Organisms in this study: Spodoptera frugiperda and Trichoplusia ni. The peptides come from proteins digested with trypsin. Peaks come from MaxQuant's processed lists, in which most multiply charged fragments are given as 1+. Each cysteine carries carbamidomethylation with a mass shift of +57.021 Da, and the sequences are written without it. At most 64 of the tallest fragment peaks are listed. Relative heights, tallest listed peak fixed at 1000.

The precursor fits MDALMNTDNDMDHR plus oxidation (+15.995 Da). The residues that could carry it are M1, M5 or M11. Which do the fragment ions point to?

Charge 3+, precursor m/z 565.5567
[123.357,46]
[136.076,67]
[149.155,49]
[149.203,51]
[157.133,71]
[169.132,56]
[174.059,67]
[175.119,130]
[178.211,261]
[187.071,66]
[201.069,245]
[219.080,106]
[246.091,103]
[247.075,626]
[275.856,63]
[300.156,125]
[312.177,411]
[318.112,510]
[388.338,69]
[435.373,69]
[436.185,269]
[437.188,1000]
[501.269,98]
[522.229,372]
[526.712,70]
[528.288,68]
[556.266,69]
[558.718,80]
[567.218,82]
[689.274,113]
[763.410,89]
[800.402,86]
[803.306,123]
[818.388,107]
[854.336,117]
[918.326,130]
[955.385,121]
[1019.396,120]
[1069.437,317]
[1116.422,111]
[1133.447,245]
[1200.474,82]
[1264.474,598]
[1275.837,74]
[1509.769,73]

The residue carrying it is M11: MDALMNTDNDM[Oxidation]DHR. The fragment evidence, y6 at 803.306, y7 at 918.326 and y9 at 1133.447, agrees with M11 but not with M5. There is a fit between b2 at 247.075, b3 at 318.112 and y10 at 1264.474 and M11, and none between b2 at 247.075, b3 at 318.112 and y10 at 1264.474 and M1.

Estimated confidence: 99%
Peak identities: 175.12: y1, 187.07: DA internal, 219.08: a2, 246.09: MN internal, 247.08: b2, 300.16: DAL internal, 312.18: y2, 318.11: b3, 567.22: y9++, 689.27: y5, 803.31: y6, 854.34: y7-CH4SO, 918.33: y7, 955.39: y8-CH4SO, 1019.40: y8, 1069.44: y9-CH4SO, 1116.42: y9-NH3, 1133.45: y9, 1200.47: y10-CH4SO, 1264.47: y10